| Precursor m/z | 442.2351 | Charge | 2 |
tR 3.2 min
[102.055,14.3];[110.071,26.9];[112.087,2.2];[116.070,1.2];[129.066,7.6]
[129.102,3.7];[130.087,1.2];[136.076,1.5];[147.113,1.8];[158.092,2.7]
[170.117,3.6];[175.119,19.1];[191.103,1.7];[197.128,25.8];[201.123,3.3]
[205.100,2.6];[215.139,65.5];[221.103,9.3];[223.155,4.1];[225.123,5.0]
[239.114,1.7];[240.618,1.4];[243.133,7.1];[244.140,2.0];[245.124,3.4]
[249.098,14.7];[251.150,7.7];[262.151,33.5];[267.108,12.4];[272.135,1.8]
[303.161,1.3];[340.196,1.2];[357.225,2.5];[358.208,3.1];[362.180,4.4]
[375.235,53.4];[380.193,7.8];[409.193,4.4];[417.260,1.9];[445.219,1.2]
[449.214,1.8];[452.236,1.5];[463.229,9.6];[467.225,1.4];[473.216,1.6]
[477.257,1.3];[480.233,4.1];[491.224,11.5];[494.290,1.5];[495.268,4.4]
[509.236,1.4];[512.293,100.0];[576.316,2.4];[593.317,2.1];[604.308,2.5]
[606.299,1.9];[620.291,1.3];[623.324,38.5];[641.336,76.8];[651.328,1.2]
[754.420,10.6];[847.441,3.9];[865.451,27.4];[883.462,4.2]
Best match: EIEHLSR, very strong
Chemical formula: C37H62N12O13 | Precursor neutral mass: 882.456 Da | Residues the ladder does not order: none
What each peak is: 175.119 = y1, 262.151 = y2, 375.235 = y3, 512.293 = y4, 641.336 = y5, 754.420 = y6, 243.133 = b2, 509.236 = b4, 158.092 = y1-NH3, 244.140 = y2-H2O, 245.124 = y2-NH3, 357.225 = y3-H2O, 358.208 = y3-NH3, 495.268 = y4-NH3, 623.324 = y5-H2O, 225.123 = b2-H2O, 491.224 = b4-H2O, 604.308 = b5-H2O, 102.055 = a1, 215.139 = a2, 883.462 = p, 201.123 = internal LS, 223.155 = internal HL-CO, 239.114 = internal EH-CO, 249.098 = internal EH-H2O, 251.150 = internal HL, 267.108 = internal EH, 362.180 = internal IEH-H2O, 380.193 = internal IEH, 467.225 = internal EHLS, 110.071 = H immonium, 112.087 = R-NH3 immonium

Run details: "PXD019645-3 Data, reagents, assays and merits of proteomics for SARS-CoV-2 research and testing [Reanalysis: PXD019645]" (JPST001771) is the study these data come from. Sample details: material: cells. The sample was digested using trypsin. Instrument for these spectra: Orbitrap Fusion Lumos.